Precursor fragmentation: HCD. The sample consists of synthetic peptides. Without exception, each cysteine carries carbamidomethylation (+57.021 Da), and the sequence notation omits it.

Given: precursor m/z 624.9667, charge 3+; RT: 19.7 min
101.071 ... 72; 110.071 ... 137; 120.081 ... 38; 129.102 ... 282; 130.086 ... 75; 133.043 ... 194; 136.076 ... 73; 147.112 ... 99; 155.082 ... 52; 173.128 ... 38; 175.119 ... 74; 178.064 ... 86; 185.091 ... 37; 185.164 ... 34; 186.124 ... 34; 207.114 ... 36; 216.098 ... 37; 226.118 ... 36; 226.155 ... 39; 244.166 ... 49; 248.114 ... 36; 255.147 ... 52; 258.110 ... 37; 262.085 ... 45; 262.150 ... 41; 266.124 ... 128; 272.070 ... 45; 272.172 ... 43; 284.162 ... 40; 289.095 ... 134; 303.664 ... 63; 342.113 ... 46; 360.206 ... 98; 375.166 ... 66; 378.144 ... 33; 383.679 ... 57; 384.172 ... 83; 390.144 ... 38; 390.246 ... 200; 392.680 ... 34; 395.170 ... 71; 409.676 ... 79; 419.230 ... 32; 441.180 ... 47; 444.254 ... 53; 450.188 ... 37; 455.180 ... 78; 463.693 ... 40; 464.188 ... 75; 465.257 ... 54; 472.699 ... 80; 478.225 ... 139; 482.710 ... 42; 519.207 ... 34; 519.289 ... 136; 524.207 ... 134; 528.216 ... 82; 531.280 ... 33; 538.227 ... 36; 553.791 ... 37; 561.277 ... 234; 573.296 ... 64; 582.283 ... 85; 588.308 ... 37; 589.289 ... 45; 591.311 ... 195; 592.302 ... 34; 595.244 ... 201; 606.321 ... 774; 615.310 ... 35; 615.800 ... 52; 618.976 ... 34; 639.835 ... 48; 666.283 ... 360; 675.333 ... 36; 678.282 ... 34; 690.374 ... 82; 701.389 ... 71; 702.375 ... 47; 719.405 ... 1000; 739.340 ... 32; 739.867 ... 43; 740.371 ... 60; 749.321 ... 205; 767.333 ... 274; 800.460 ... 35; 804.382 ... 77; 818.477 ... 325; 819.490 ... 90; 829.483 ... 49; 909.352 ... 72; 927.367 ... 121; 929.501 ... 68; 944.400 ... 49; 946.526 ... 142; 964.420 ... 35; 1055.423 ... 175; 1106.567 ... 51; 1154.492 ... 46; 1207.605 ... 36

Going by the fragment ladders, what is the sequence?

The precursor ion (m/z 624.9667, charge 3+) has a neutral mass of 1871.878 Da.

y series, C-terminal residue first, counted from water plus a proton (19.018):
y1 147.112: +128.094 = K
y3 390.246: +243.134 = tentatively D + K, or R + S, order unknown
y4 519.289: +129.043 = E
y5 606.321: +87.032 = S
y6 719.405: +113.084 = L/I
y7 818.477: +99.072 = V
y8 946.526: +128.049 = Q
y9 1106.567: +160.041 = C(+57.02)
y10 1207.605: +101.038 = T
From the last y ion to the whole peptide (MH+): 665.28 = an unassigned stretch

The b series is read from the N-terminus and starts from a proton (1.007):
b ion 266.124: +265.117 = tentatively H + Q, order unknown
b ion 395.170: +129.046 = E
b ion 524.207: +129.037 = E
b ion 595.244: +71.037 = A
b ion 666.283: +71.039 = A
b ion 767.333: +101.050 = T
b ion 927.367: +160.034 = C(+57.02)
b ion 1055.423: +128.056 = Q
b ion 1154.492: +99.069 = V

These singly charged ions give only part of the sequence: <265.117>EEAATCQVLSE<243.134>K. Read L as L or I.

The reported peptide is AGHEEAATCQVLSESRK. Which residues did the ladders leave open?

265.117 = AGH (calculated 265.117)
243.134 = SR (calculated 243.133)
Total: 1871.880 Da calculated, 1871.878 Da from the precursor.

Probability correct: 0.99
Identified fragments:
101.071	a2
110.071	imm(H)
129.102	y1-18
130.086	y1-17
133.043	imm(C(cam))
147.112	y1
248.114	b3-18
262.085	internal TC
266.124	b3
289.095	internal CQ
303.664	y5(2+)
360.206	y6(2+)
375.166	b8-18(2+)
384.172	b8(2+)
390.144	internal TCQ
390.246	y3
395.170	b4
455.180	b9-18(2+)
464.188	b9(2+)
465.257	y8-17(2+)
519.207	b10-18(2+)
519.289	y4
524.207	b5
528.216	b10(2+)
553.791	y9(2+)
582.283	y15(3+)
588.308	y5-18
589.289	y5-17
595.244	b6
606.321	y5
639.835	y11(2+)
666.283	b7
675.333	y12(2+)
701.389	y6-18
702.375	y6-17
719.405	y6
739.340	a8
739.867	y13(2+)
740.371	y13(2+) isotope
749.321	b8-18
767.333	b8
800.460	y7-18
804.382	y14(2+)
818.477	y7
909.352	b9-18
927.367	b9
929.501	y8-17
946.526	y8
1055.423	b10
1106.567	y9
1154.492	b11
1207.605	y10